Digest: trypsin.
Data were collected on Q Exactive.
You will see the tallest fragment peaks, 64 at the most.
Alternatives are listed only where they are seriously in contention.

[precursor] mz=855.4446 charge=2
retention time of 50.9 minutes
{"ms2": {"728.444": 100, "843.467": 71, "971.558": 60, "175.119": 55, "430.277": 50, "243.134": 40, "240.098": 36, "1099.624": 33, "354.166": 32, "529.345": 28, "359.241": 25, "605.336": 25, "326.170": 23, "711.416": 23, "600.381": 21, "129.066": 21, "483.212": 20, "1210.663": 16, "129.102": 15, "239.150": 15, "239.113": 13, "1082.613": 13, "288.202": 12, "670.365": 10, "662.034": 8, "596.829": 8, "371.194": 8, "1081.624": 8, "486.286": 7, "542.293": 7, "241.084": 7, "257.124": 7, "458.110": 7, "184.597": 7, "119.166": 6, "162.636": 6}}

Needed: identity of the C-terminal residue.
R, arginine.

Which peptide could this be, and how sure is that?
1. [Gln->pyro-Glu]-QEIEQQKDQAVAALR: 99%

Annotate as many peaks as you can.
{"175.119": "y1", "241.084": "b2", "243.134": "internal-EI", "257.124": "internal-QQ", "288.202": "y2", "326.170": "a3", "354.166": "b3", "359.241": "y3", "371.194": "internal-IEQ", "430.277": "y4", "483.212": "b4", "486.286": "y9++", "529.345": "y5", "600.381": "y6", "605.336": "y11-H2O++", "711.416": "y7-NH3", "728.444": "y7", "843.467": "y8", "971.558": "y9", "1081.624": "y10-H2O", "1099.624": "y10", "1210.663": "y11-NH3"}

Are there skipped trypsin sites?
Yes: after K7 (1 in all).